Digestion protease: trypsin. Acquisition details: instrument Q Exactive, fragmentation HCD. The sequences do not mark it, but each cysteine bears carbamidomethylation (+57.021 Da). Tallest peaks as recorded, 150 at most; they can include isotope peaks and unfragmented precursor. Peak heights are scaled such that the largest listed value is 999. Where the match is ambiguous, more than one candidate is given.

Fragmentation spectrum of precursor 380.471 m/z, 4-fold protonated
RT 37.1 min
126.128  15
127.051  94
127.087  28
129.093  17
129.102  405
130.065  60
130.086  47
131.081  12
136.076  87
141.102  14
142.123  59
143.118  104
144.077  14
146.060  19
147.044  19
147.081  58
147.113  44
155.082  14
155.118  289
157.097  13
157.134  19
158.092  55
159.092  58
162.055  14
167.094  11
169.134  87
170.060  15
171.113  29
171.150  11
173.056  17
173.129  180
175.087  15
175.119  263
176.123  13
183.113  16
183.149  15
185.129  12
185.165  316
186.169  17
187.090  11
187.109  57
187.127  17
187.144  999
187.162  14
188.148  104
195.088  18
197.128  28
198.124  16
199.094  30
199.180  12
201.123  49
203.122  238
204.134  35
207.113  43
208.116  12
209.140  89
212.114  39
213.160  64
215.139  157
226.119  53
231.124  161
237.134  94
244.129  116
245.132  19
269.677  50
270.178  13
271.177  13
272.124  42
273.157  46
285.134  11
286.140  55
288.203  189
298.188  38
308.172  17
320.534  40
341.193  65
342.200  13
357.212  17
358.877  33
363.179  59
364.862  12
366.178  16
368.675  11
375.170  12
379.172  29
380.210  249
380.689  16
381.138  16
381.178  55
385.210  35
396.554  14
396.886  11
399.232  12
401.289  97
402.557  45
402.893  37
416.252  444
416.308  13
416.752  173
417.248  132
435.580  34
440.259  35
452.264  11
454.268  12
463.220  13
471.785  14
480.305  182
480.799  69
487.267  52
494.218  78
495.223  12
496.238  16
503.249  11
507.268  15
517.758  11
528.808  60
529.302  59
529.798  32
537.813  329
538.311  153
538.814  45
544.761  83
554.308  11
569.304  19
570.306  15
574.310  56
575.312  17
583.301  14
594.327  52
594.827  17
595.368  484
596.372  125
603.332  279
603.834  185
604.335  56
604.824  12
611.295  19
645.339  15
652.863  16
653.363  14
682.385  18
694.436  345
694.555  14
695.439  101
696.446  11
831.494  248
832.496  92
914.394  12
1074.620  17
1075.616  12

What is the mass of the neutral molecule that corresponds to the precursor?
The calculation (m/z − 1.00728) × 4 returns 1517.855 Da.

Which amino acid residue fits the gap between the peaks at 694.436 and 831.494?
The gap is 137.058, which matches histidine (H), residue mass 137.059.

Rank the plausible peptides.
{"TLVMN[+0.9840]KHVGHLLR": "95%"}

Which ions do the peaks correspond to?
175.119 [y1]; 288.203 [y2]; 401.289 [y3]; 269.677 [y4²⁺]; 595.368 [y5]; 298.188 [y5²⁺]; 694.436 [y6]; 831.494 [y7]; 416.252 [y7²⁺]; 320.534 [y8³⁺]; 1074.620 [y9]; 537.813 [y9²⁺]; 358.877 [y9³⁺]; 603.332 [y10²⁺]; 402.557 [y10³⁺]; 652.863 [y11²⁺]; 435.580 [y11³⁺]; 215.139 [b2]; 158.092 [y1-NH3]; 271.177 [y2-NH3]; 471.785 [y8-NH3²⁺]; 529.302 [y9-NH3²⁺]; 197.128 [b2-H2O]; 187.144 [a2]; 129.102 [internal VG-CO]; 157.097 [internal VG]; 167.094 [internal GH-CO]; 185.165 [internal LV-CO]; 195.088 [internal GH]; 209.140 [internal HV-CO]; 213.160 [internal LV]; 237.134 [internal HV]; 244.129 [internal N[+0.9840]K]; 308.172 [internal GHL]; 375.170 [internal MN[+0.9840]K]; 176.123 [y1+i]; 186.169 [internal LV-CO+i]; 188.148 [a2+i]; 245.132 [internal N[+0.9840]K+i]; 270.178 [y4²⁺+i]; 402.893 [y10³⁺+i]; 416.752 [y7²⁺+i]; 538.311 [y9²⁺+i]; 538.814 [y9²⁺+2i]; 596.372 [y5+i]; 603.834 [y10²⁺+i]; 604.335 [y10²⁺+2i]; 653.363 [y11²⁺+i]; 695.439 [y6+i]; 696.446 [y6+2i]; 832.496 [y7+i]; 1075.616 [y9+i]

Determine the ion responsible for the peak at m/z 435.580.
Identity of m/z 435.580: y11³⁺ - the last 11 residues (VMNKHVGHLLR), charge 3+.

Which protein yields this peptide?
Glutathione synthetase (GSS, P48637), residues 438 to 450.

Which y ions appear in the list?
y1, y2, y3, y4, y5, y6, y7, y8, y9, y10 and y11.

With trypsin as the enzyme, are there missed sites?
Cleavage did not occur after K6; the total is 1.